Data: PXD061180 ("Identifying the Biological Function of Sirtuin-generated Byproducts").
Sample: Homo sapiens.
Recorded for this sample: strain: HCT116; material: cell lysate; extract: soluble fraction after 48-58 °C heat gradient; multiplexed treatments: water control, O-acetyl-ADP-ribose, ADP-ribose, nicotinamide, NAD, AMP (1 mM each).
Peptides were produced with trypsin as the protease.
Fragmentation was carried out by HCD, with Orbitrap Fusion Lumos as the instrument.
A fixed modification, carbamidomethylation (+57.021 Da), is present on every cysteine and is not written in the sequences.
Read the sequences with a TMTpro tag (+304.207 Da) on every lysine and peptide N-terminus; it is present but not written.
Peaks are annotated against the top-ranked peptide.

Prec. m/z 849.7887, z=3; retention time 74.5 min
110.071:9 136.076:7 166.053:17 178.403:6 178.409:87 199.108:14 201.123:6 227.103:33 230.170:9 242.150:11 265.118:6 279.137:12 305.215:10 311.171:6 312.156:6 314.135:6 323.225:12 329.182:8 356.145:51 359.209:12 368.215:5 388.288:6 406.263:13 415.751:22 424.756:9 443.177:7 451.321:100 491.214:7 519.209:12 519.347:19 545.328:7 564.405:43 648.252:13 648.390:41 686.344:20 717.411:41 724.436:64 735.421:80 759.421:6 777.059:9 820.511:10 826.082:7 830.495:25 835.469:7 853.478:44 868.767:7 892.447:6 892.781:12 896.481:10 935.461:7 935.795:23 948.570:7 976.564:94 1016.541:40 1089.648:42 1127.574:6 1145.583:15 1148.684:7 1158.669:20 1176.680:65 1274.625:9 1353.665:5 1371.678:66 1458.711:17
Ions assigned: y1 at 451.321; y2 at 564.405; y3 at 724.436; y4 at 853.478; y5 at 1016.541; y6 at 1145.583; y7 at 1274.625; y8 at 1371.678; y8²⁺ at 686.344; y9 at 1458.711; b1 at 406.263; b2 at 519.347; b3 at 648.390; b4 at 735.421; b6 at 976.564; b7 at 1089.648; b8 at 1176.680; y4-H2O at 835.469; y6-H2O at 1127.574; y8-H2O at 1353.665; b4-H2O at 717.411; b5-H2O at 830.495; b8-H2O at 1158.669; a6 at 948.570; a8 at 1148.684; internal PE-CO at 199.108; internal SI at 201.123; internal PE at 227.103; internal IQ at 242.150; internal SIQ-H2O at 311.171; internal SPE at 314.135; internal SIQ at 329.182; internal PEE at 356.145; internal SPEE at 443.177; internal PEEY at 519.209; internal PEEYE at 648.252; imm. Y at 136.076; cleaved tag at 305.215
Interpretation: TIESIQLSPEEYECLK
Conf.: 99%
Mods: only the fixed ones
Error: +0.3 ppm
Explained intensity: 77%
Cleavages seen: 14 of 15
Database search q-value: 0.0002
Protein: Mitochondrial ribonuclease P catalytic subunit (PRORP, O15091)
Residues: 354-369
Species: Homo sapiens
Observed mass: 2546.344 Da
Residues the ladder does not order: I5-Q6